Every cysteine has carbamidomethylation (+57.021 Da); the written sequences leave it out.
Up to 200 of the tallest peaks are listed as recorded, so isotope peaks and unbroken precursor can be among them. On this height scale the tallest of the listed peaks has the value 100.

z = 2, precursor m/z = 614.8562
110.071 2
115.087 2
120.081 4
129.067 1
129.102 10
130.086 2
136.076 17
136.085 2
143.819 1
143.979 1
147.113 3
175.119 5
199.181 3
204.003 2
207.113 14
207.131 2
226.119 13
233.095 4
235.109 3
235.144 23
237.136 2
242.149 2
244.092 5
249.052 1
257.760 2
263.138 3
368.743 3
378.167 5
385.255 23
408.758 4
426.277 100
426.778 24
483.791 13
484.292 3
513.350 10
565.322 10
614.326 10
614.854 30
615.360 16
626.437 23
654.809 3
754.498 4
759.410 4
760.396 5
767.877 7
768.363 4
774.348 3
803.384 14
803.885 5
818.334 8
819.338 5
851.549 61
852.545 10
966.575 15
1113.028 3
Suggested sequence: VYDPQLKPLR - 99%
PTMs: none
Monoisotopic mass: 1227.6976 Da
Precursor mass error: +0.2 ppm
Explained intensity: 74%
Cleavages seen: 8 of 9
Taxon: Homo sapiens
Identified fragments: y1 at 175.119, y3 at 385.255, y4 at 513.350, y5 at 626.437, y6 at 754.498, y7 at 851.549, y7^2 at 426.277, y8 at 966.575, y8^2 at 483.791, y9^2 at 565.322, b2 at 263.138, b3 at 378.167, a2 at 235.144, prec^2 at 614.854, int PQ at 226.119, int QL at 242.149, imm(Y) at 136.076, y7^2 isotope at 426.778, y8^2 isotope at 484.292, prec^2 isotope at 615.360, y7 isotope at 852.545

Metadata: Sample from Homo sapiens. Fragmentation | HCD.